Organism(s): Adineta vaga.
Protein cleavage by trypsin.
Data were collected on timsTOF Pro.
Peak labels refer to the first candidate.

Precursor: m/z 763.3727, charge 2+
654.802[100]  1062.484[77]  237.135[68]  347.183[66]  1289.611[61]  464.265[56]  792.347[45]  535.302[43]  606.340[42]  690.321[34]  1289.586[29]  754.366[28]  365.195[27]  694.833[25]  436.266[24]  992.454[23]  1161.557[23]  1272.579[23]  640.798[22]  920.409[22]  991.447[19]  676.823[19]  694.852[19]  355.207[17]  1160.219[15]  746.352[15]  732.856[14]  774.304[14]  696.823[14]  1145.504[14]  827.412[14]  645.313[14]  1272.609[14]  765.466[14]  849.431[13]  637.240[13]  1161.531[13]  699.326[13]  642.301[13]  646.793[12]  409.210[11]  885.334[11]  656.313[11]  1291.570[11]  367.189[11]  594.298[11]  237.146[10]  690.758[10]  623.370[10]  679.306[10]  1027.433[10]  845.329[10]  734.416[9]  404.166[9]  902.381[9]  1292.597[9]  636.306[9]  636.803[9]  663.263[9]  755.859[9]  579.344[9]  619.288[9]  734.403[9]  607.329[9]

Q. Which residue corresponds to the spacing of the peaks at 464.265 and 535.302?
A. Peak-to-peak difference 71.037; matches alanine (A), residue mass 71.037.

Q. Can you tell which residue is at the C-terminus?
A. Lysine [K].

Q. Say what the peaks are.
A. b11 2+ (654.802), y9 (1062.484), b2 (237.135), b3-H2O (347.183), y11 (1289.611), b4 (464.265), y6 (792.347), b5 (535.302), b6 (606.340), b12 2+ (690.321), p-H2O 2+ (754.366), b3 (365.195), a4 (436.266), y8 isotope (992.454), y10 (1161.557), y11-NH3 (1272.579), y7 (920.409), y8 (991.447), y3 (355.207), y11 2+ (645.313), b11-NH3 (1291.570), y11-NH3 2+ (636.803), b7 (734.403)

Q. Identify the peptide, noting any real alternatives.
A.
* HVQVAAQNC(cam)YHAK [very strong, 99%]

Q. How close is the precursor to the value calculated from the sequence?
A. Since the calculated m/z is 763.3701, the error works out to +3.4 ppm.

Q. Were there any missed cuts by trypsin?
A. Count: 0.

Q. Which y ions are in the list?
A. y3, y6, y7, y8, y9, y10 and y11.

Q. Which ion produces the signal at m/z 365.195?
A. The peak at m/z 365.195 belongs to b3, i.e. the first 3 residues (HVQ), charge 1+.